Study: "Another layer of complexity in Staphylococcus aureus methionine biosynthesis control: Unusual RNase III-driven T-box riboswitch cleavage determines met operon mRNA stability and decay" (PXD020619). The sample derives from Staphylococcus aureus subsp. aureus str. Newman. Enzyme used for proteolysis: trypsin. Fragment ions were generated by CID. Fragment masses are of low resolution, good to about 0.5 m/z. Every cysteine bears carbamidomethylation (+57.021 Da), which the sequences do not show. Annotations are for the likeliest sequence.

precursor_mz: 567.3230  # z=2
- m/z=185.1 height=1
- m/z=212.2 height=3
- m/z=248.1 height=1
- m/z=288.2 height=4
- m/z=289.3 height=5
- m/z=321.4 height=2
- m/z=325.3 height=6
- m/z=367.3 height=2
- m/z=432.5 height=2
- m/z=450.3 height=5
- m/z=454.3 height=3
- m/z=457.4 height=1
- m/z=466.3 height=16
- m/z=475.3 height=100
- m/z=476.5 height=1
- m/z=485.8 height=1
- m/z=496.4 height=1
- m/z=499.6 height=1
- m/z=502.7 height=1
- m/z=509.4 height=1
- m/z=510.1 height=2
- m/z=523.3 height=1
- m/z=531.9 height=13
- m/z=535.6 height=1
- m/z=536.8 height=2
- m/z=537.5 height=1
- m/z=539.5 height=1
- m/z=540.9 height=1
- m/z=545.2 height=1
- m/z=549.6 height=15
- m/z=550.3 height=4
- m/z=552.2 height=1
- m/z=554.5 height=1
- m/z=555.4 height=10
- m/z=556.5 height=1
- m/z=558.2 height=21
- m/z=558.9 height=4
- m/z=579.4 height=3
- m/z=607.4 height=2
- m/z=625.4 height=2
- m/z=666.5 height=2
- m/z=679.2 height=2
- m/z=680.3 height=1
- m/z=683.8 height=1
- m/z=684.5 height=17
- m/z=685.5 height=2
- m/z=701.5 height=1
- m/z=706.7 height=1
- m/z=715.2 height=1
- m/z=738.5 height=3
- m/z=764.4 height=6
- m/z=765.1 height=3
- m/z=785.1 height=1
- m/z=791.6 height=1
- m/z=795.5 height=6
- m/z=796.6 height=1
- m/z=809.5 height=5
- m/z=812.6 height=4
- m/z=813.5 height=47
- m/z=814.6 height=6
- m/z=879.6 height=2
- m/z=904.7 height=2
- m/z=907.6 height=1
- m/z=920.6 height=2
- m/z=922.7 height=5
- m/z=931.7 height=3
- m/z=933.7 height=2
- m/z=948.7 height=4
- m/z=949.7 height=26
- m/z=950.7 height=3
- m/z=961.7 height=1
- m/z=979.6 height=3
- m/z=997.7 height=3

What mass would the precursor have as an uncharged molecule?
With 1.00728 as the proton mass, (m/z − 1.00728) × 2 = 1132.631 Da.

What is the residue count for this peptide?
Length: 10 residues.

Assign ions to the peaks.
{"212.2": "y2+", "325.3": "y3+", "450.3": "b4+", "454.3": "y4+", "466.3": "y8-H2O++", "475.3": "y8++", "531.9": "y9++", "555.4": "y5+", "556.5": "y5+ isotope", "558.2": "precursor-H2O++", "579.4": "b5+", "684.5": "y6+", "685.5": "y6+ isotope", "795.5": "y7-H2O+", "796.6": "y7-H2O+ isotope", "809.5": "b7+", "813.5": "y7+", "814.6": "y7+ isotope", "922.7": "b8+", "931.7": "y8-H2O+", "949.7": "y8+", "950.7": "y8+ isotope", "979.6": "b9+"}

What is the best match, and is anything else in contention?
AIK(+8.01)EETELGK(+8.01), 99%

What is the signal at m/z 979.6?
Ion: b9+. m/z: 979.6. Corresponds to the first 9 residues (AIKEETELG), charge 1+.

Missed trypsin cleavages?
None.

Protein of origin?
Adenylate kinase (adk, P65201), residues 38 to 47.

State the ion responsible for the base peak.
For m/z 475.3, the assignment is y8++: the last 8 residues (KEETELGK), charge 2+.